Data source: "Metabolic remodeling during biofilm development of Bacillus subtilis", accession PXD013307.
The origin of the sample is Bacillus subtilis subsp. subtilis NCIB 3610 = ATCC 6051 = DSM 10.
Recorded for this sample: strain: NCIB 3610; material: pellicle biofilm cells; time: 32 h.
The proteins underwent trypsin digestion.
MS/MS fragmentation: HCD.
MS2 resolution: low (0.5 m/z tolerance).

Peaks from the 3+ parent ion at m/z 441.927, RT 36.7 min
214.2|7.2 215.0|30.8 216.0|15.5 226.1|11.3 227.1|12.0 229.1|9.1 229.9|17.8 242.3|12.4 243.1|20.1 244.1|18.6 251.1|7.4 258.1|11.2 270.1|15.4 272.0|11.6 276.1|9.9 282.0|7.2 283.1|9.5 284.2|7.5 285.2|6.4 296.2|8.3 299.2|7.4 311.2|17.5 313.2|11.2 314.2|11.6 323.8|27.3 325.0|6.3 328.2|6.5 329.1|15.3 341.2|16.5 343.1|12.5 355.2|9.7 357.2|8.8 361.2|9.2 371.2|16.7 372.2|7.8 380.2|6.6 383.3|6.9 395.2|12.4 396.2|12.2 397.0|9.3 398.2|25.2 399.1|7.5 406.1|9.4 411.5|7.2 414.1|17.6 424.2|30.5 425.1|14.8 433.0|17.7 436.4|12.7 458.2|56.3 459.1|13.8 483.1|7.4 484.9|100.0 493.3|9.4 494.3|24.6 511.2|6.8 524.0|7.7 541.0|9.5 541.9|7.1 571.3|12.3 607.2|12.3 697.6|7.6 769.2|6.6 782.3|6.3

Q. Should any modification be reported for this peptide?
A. The answer is no.

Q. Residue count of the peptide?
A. A total of 12 residues.

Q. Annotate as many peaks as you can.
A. 215.0 a2, 243.1 b2, 313.2 b6 2+, 328.2 a3, 361.2 y3, 458.2 y4, 459.1 y4 iso1, 484.9 y9 2+, 571.3 y5

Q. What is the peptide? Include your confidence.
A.
- ELLPGDKLPSVR (99%)

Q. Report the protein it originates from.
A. Uncharacterized HTH-type transcriptional regulator YhcF (yhcF, P54590), residues 27 to 38.

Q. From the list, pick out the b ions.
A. b2 and b6.

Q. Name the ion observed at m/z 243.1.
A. m/z 243.1 is assigned as b2, that is, the first 2 residues (EL), charge 1+.